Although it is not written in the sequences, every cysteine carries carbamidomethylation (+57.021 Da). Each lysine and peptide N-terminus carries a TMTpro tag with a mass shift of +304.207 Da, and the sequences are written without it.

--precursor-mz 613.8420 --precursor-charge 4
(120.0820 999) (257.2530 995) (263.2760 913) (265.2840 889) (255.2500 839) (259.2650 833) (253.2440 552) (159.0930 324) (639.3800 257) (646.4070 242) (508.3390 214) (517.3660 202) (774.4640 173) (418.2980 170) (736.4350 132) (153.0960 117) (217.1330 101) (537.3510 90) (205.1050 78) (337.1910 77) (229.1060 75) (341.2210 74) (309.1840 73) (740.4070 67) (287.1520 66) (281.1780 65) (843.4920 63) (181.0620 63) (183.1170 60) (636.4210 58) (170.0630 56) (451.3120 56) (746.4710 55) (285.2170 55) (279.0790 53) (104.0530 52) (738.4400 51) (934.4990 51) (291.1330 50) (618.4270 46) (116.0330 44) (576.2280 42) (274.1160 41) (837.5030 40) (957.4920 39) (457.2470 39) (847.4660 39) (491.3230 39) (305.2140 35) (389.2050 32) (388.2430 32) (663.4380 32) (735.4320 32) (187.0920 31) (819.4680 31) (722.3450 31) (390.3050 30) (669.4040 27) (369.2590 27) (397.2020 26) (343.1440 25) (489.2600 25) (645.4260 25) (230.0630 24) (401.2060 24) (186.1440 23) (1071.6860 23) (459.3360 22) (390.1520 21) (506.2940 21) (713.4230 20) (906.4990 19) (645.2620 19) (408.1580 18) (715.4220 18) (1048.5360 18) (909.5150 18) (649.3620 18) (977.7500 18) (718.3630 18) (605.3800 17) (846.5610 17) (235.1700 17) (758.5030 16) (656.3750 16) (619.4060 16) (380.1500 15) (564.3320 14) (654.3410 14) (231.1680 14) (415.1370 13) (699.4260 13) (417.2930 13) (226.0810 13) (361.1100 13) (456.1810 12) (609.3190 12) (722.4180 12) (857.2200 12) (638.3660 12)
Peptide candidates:
1. LVEQCNLPFLPTPMGK 0.99
Calculated monoisotopic mass: 2451.3515 Da
Matched intensity: 25%
Backbone bonds with an ion: 10 of 15
Taxon: Cricetulus griseus
Observed mass: 2451.339 Da
What each peak is: 120.0820 (Imm-F), 639.3800 (y3), 646.4070 (b3), 508.3390 (y2), 517.3660 (b2), 774.4640 (b4), 418.2980 (b1), 736.4350 (y4), 451.3120 (y1), 746.4710 (a4), 104.0530 (Imm-M), 934.4990 (b5), 305.2140 (cleaved tag), 819.4680 (y5-H2O), 390.3050 (a1), 906.4990 (a5), 1048.5360 (b6)

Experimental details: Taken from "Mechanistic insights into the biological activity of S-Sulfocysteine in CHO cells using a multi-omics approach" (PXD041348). Taxon: Cricetulus griseus. Sample conditions: run type: fraction series; strain: CHO-K1 GS; material: cells; extract: tryptic peptides, high pH reversed-phase fraction; fraction: fraction 4. The proteins were cleaved with trypsin. These spectra were measured on timsTOF Pro.